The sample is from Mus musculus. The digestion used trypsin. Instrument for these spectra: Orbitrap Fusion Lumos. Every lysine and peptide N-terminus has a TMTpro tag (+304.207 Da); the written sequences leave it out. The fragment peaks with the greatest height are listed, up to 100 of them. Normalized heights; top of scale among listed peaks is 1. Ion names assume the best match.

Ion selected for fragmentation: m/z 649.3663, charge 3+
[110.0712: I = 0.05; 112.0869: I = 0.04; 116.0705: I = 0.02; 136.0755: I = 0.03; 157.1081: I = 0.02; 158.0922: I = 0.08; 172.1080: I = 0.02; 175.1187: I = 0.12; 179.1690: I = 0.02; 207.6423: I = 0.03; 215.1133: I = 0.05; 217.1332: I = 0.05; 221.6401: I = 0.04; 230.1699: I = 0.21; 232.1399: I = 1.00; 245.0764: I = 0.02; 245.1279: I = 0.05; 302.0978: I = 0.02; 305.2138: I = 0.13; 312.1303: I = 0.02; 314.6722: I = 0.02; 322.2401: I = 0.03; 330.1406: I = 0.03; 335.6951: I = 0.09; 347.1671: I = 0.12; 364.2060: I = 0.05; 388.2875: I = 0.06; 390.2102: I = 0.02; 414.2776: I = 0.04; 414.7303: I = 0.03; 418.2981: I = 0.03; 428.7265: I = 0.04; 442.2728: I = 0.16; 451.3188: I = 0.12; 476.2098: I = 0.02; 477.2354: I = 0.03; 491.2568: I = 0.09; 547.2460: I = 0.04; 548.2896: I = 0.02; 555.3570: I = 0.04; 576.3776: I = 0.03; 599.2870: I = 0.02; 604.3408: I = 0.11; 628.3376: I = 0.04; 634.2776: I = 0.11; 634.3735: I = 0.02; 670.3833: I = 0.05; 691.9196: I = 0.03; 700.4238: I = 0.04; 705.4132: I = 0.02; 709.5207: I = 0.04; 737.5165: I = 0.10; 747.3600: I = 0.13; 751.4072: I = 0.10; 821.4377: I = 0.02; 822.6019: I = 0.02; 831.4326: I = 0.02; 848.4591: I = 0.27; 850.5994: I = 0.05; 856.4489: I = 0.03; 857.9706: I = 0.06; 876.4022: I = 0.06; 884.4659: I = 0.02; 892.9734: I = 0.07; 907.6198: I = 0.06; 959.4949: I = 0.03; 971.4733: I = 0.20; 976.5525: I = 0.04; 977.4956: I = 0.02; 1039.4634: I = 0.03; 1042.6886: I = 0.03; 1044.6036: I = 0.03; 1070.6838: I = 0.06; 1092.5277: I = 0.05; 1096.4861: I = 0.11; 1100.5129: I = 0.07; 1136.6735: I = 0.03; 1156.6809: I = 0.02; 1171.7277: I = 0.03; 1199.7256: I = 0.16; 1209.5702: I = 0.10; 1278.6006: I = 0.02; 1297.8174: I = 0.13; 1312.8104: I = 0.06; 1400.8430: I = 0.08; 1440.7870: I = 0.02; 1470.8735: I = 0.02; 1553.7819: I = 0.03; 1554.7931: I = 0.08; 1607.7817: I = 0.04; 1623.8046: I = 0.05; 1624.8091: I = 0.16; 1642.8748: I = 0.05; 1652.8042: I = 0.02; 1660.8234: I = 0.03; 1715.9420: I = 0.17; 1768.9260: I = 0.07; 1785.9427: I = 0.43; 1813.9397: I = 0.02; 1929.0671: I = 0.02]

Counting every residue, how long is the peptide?
Length: 12 residues.

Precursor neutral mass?
By the relation M = (m/z − 1.00728) × 3, M is 1945.077 Da.

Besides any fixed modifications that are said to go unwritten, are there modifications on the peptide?
No reportable modification.

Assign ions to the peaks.
175.1187 is y1 +R, 232.1399 is y2 +G, 347.1671 is y3 +D, 476.2098 is y4 +E, 547.2460 is y5 +A, 634.2776 is y6 +S, 747.3600 is y7 +I, 876.4022 is y8 +E, 1039.4634 is y9 +Y, 1096.4861 is y10 +G, 1209.5702 is y11 +L, 737.5165 is b1 +K, 850.5994 is b2 +L, 907.6198 is b3 +G, 1070.6838 is b4 +Y, 1199.7256 is b5 +E, 1312.8104 is b6 +I, 700.4238 is b7^2+ +S, 1470.8735 is b8 +A, 857.9706 is b10^2+ +ED, 157.1081 is y1-H2O, 158.0922 is y1-NH3, 215.1133 is y2-NH3, 330.1406 is y3-NH3, 709.5207 is a1, 822.6019 is a2, 1042.6886 is a4, 1171.7277 is a5, 302.0978 is internal EDG, 112.0869 is imm. R-NH3, 136.0755 is imm. Y, 305.2138 is whole tag

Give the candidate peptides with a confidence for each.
{"KLGYEISAEDGR": 0.99}

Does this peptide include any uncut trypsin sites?
The chain stayed uncut after K1, which makes 1.

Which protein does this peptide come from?
Tensin-2 (Tns2, Q8CGB6), residues 843 to 854.